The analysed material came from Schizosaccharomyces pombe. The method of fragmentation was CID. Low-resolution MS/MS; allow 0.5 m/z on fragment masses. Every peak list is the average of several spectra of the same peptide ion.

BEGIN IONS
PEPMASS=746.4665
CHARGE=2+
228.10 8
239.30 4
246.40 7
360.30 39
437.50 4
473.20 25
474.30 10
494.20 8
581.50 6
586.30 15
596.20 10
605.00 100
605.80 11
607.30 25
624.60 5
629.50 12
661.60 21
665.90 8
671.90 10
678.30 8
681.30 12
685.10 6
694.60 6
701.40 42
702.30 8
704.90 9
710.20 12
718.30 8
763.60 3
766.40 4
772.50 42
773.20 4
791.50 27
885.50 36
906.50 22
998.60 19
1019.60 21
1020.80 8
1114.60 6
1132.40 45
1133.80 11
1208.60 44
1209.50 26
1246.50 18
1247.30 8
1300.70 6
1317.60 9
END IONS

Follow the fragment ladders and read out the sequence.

Since the precursor at m/z 746.4665 has charge 2+, its neutral mass is 1490.918 Da.

Beginning at water plus a proton (19.018), read the y ions from the C-terminus:
y? 360.30: +341.28 = a gap (residues unknown)
y? 473.20: +112.90 = L/I
y? 586.30: +113.10 = L/I
y? 701.40: +115.10 = D
y? 772.50: +71.10 = A
y? 885.50: +113.00 = L/I
y? 998.60: +113.10 = L/I
y? 1208.60: +210.00 = maybe L/I + P; order not shown
Spacing between the final y ion and MH+: 283.33 = maybe P + W; order not shown

The b series goes from the N-terminus, and its starting value is a proton (1.007):
b? 494.20: +493.19 = a gap (residues unknown)
b? 607.30: +113.10 = L/I
b? 791.50: +184.20 = maybe A + L/I, or P + S; order not shown
b? 906.50: +115.00 = D
b? 1019.60: +113.10 = L/I
b? 1132.40: +112.80 = L/I
b? 1246.50: +114.10 = N
b? 1317.60: +71.10 = A
From the last b ion up to MH+ less water: 156.32 = R

Reading, N- to C-terminus: [283.33 Da][210.00 Da]LLADLLNAR (unresolved stretches are given as masses). Read L as L or I.

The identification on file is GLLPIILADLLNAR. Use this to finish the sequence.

283.33: GLL, 283.190 by calculation
210.00: PI, 210.137 by calculation
Its calculated mass is 1490.918 Da, and the precursor gives 1490.918.

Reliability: near certain, 99%
Interpreted peaks:
228.10  y2-H2O+
360.30  y3+
473.20  y4+
474.30  y4+ iso1
494.20  b5+
586.30  y5+
605.00  y11++
607.30  b6+
661.60  y12++
701.40  y6+
718.30  y13++
763.60  a8+
772.50  y7+
791.50  b8+
885.50  y8+
906.50  b9+
998.60  y9+
1019.60  b10+
1114.60  b11-H2O+
1132.40  b11+
1208.60  y11+
1209.50  y11+ iso1
1246.50  b12+
1247.30  b12+ iso1
1300.70  b13-NH3+
1317.60  b13+